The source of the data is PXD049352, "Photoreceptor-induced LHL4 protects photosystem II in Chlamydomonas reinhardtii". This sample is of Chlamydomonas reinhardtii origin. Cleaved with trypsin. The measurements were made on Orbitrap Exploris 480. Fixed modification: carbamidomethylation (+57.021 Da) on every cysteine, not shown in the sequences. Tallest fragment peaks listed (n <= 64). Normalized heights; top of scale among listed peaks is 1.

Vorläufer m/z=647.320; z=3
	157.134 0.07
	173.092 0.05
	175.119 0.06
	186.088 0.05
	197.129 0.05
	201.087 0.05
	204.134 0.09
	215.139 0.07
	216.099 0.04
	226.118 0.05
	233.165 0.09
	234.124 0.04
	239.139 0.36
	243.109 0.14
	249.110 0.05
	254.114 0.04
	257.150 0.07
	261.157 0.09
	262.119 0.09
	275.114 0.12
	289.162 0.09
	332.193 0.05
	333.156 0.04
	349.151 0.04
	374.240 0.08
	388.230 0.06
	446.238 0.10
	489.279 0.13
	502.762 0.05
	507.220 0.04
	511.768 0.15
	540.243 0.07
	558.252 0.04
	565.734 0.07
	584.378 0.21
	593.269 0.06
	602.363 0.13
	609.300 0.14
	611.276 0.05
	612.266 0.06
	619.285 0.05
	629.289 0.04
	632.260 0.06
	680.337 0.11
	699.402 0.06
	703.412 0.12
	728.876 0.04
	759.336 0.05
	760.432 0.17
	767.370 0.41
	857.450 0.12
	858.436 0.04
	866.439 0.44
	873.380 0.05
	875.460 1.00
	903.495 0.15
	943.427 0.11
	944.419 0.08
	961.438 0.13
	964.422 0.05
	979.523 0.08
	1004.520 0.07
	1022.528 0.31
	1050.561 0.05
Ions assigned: {"y2+ +NK": 261.16, "y3+ +A": 332.19, "y4+ +N": 446.24, "y5+ +Y": 609.30, "y6+ +A": 680.34, "y7+ +S": 767.37, "y8+ +V": 866.44, "y9+ +I": 979.52, "y10+ +A": 1050.56, "b2+ +EA": 201.09, "b6+": 558.25, "b7+ +A": 629.29, "b10+ +FNA": 961.44, "b3-H2O+": 254.11, "b6-H2O+": 540.24, "b7-H2O+": 611.28, "b7-NH3+": 612.27, "b8-NH3+": 759.34, "b9-NH3+": 873.38, "b10-H2O+": 943.43, "b10-NH3+": 944.42, "a2+": 173.09, "internal AFN": 333.16, "internal AYN": 349.15}
Interpretation: EAAANTAFNAIVSAYNANK
Estimated confidence: 99%
Close rivals: nothing close
Modifications: none | Calculated mass: 1938.9436 Da | Share of listed intensity explained: 33% | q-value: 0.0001 | Protein: Flagellar associated protein (CHLRE_02g081050v5, A0A2K3E0J7) | Position in protein: 218-236